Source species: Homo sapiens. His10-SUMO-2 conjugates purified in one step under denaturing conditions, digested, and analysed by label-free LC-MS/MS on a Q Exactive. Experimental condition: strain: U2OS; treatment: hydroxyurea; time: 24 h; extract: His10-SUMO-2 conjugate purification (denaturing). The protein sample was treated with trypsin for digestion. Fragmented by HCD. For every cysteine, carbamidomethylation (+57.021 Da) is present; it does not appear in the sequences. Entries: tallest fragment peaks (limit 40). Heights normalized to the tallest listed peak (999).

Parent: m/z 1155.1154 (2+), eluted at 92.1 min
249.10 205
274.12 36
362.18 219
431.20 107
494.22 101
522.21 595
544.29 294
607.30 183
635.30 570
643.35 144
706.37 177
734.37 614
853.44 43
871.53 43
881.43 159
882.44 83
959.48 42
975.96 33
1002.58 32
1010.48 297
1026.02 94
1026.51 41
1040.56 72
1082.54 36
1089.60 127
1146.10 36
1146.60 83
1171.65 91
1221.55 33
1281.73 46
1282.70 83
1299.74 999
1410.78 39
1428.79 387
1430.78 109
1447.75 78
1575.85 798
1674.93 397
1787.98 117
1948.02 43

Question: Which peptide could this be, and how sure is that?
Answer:
#1 (pyro)-QHLCLVFEPLSMNLREVLK (confidence 0.99)

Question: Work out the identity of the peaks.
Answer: y11 (1299.74), y13 (1575.85), b6 (734.37), b4 (522.21), b5 (635.30), y14 (1674.93), y12 (1428.79), b8 (1010.48), b3 (362.18), b2 (249.10), a5 (607.30), a6 (706.37), b7 (881.43), y9 (1089.60), y15 (1787.98), a4 (494.22), precursor-NH3²⁺ (1146.60), y11-NH3 (1282.70), y11-H2O (1281.73), y16 (1948.02), y7 (871.53), a7 (853.44), y12-H2O (1410.78), precursor-H2O²⁺ (1146.10), int. LC (274.12), b16²⁺ (975.96), y8 (1002.58)

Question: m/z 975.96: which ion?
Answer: What appears at m/z 975.96 is b16²⁺, namely the first 16 residues (QHLCLVFEPLSMNLRE), charge 2+.

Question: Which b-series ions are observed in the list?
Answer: b2, b3, b4, b5, b6, b7, b8 and b16.

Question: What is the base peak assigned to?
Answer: Peak at m/z 1299.74, assigned y11: the last 11 residues (PLSMNLREVLK), charge 1+.

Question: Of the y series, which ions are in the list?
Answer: y7, y8, y9, y11, y12, y13, y14, y15 and y16.